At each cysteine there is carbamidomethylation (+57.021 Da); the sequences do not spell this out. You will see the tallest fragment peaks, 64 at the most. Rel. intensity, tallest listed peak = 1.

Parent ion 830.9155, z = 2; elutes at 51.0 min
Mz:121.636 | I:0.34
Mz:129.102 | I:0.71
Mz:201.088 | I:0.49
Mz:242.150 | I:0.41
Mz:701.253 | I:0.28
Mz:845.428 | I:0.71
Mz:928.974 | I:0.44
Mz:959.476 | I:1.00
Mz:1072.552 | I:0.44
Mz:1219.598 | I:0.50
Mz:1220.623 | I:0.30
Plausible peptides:
1) EALQM[Oxidation]LNGDNELGIK [fairly high]
Formula: C69H117N19O26S | Explained intensity: 76% | Cleavages seen: 5 of 14 | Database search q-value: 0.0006 | From protein: Uncharacterized protein (ASPBRDRAFT_52813, A0A1L9UTF4) | Protein positions: 146-160 | Neutral mass: 1659.816 Da | Order not shown by the fragments: E1-A2, L3-Q4, G8-K15
Fragment assignments: y1-H2O at 129.102, b2 at 201.088, int LQ at 242.150, y8 at 845.428, y9 at 959.476, y10 at 1072.552, y11 at 1219.598

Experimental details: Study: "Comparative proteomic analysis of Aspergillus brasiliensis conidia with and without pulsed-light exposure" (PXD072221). Biological source: Aspergillus brasiliensis CBS 101740. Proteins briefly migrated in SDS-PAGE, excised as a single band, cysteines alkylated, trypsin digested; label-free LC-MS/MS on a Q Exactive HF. Enzyme used for proteolysis: trypsin. Acquisition instrument: Q Exactive HF.